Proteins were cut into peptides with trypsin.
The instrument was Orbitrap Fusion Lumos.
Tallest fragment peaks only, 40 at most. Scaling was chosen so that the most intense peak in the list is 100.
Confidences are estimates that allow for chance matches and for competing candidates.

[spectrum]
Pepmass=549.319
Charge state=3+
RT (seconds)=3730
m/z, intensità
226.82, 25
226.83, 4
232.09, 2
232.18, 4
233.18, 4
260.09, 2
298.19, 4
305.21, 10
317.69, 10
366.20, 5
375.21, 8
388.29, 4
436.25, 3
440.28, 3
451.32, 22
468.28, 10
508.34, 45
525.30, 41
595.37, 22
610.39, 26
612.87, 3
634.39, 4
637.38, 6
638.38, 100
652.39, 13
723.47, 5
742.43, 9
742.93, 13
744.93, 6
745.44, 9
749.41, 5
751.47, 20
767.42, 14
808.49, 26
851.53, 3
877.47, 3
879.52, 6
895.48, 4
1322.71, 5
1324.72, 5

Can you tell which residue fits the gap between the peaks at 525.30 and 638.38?
For a gap of 113.08, the match is leucine or isoleucine (L/I), with residue mass 113.08.

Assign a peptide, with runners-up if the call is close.
1. [TMTpro]-YGLIGAN[Deamidated]GSGK[TMTpro], probability 0.99

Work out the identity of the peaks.
int. N[Deamidated]GS = 260.09 | y3 2+ = 298.19 | cleaved tag = 305.21 | y4-H2O 2+ = 317.69 | y5-H2O 2+ = 375.21 | a1 = 440.28 | y1 = 451.32 | b1 = 468.28 | y2 = 508.34 | b2 = 525.30 | y3 = 595.37 | a3 = 610.39 | y4-H2O = 634.39 | b3 = 638.38 | y4 = 652.39 | a4 = 723.47 | y5-H2O = 749.41 | b4 = 751.47 | y5 = 767.42 | b5 = 808.49 | a6 = 851.53 | y7-H2O = 877.47 | b6 = 879.52 | y7 = 895.48